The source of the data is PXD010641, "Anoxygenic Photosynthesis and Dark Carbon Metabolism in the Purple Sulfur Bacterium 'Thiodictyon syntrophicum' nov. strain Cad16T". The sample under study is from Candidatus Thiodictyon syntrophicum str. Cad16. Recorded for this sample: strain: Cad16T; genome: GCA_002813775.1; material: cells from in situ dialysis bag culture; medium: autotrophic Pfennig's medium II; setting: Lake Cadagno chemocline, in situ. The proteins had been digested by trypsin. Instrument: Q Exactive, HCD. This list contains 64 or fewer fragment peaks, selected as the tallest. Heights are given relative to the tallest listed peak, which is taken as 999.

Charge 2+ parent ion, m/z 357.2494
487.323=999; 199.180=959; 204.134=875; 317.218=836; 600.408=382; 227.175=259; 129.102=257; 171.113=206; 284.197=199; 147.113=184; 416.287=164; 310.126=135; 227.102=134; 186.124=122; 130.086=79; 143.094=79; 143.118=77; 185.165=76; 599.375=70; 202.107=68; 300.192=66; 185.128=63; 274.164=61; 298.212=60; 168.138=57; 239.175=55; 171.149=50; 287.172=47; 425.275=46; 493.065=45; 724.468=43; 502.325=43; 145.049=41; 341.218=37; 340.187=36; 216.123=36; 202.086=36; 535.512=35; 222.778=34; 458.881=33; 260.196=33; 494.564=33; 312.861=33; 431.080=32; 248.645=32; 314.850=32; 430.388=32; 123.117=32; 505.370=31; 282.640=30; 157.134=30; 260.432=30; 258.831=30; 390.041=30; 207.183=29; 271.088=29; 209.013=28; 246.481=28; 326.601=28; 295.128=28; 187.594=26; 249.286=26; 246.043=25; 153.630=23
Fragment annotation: 147.113 [y1 +K], 204.134 [y2 +G], 317.218 [y3 +L], 416.287 [y4 +V], 487.323 [y5 +A], 600.408 [y6 +L], 227.175 [b2 +LL], 298.212 [b3 +A], 129.102 [y1-H2O], 130.086 [y1-NH3], 186.124 [y2-H2O], 300.192 [y3-NH3], 199.180 [a2], 143.118 [internal AV-CO], 157.134 [internal LA-CO], 171.113 [internal AV], 185.128 [internal LA], 284.197 [internal LAV], 341.218 [internal AVLG]
Leading candidate: LLAVLGK (0.99)
Elemental formula: C34H64N8O8 | Mass error: -0.6 ppm | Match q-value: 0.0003 | Species: Candidatus Thiodictyon | Residues whose order the peaks leave open: none